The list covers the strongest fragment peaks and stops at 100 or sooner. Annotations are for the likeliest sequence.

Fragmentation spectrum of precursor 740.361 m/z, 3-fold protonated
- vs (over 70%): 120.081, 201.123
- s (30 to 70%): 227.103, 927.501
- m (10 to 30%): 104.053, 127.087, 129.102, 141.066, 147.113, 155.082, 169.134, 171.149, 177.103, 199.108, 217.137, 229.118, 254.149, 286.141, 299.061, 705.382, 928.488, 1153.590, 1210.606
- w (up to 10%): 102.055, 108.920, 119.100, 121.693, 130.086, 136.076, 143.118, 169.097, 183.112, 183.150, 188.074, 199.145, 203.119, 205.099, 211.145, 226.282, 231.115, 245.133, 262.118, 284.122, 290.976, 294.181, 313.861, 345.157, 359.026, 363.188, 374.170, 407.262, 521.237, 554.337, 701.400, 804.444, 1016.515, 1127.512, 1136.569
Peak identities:
102.06  imm E
120.08  imm F
127.09  int GP-CO
129.10  y1-H2O
130.09  y1-NH3
147.11  y1
155.08  int GP
177.10  int GF-CO
199.11  int PE-CO
201.12  a2
205.10  int GF
227.10  int PE
229.12  b2
262.12  int FN
284.12  int GPE
286.14  b3
294.18  y2
374.17  int PEF
407.26  y3
521.24  int PEFF
554.34  y4
701.40  y5
927.50  y7
1136.57  y9-NH3
1153.59  y9
1210.61  y10
ID: DLGFSDFNLGPEPEFFLFK (99%)
Modified residues: none; Chemical formula: C108H147N21O30; Matched intensity: 63%; Cleavages seen: 10 of 18; Protein match: Glutamine synthetase (glnA, P12425); Residues: 121-139; Protein's organism: Bacillus subtilis

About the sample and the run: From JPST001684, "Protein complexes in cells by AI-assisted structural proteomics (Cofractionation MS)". The sample was sourced from Bacillus subtilis subsp. subtilis str. 168. Conditions of this sample: strain: 168. The digestion used trypsin. MS/MS acquired on Q Exactive.